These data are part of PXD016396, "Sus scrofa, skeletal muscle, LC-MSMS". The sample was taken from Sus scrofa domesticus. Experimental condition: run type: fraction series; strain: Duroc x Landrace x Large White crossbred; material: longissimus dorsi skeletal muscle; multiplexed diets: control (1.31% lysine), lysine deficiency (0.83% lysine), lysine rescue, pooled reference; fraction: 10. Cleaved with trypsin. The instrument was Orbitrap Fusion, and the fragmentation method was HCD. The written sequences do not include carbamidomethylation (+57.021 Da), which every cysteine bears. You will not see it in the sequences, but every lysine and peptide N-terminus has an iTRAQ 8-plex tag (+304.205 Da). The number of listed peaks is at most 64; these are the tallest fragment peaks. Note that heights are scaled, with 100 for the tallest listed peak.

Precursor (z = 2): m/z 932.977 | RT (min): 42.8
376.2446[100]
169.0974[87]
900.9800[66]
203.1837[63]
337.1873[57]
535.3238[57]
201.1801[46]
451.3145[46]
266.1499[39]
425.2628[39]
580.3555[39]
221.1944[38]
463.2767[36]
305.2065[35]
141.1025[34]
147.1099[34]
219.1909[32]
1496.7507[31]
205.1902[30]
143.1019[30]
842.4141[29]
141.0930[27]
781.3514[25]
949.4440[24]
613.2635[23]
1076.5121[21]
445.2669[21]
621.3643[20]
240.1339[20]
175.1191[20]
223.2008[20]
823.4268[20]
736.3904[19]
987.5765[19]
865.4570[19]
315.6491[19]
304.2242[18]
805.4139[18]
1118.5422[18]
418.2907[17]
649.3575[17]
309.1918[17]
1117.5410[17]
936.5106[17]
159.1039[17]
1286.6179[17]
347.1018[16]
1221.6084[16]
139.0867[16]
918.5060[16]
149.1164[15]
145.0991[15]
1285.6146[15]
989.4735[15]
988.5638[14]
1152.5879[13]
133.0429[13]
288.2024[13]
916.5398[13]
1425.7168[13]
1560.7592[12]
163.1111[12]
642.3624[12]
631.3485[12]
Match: ASWSSLSM[+15.9949]DEK, 99%
Modified residues: oxidation on M8
Elemental formula: C66[13C]14H129N19[15N]2O27S
Explained intensity: 31%
Cleavages seen: 9 of 10
Precursor neutral mass: 1863.939 Da
Residues whose order the peaks leave open: M8-D9
Annotation:
376.2446 b1+
445.2669 b2-H2O+
451.3145 y1+
463.2767 b2+
580.3555 y2+
621.3643 a3+
631.3485 b3-H2O+
649.3575 b3+
736.3904 b4+
805.4139 b5-H2O+
823.4268 b5+
842.4141 y4+
865.4570 y5-CH4SO+
900.9800 parent-CH4SO++
918.5060 b6-H2O+
936.5106 b6+
1285.6146 b9+
1286.6179 b9+ isotope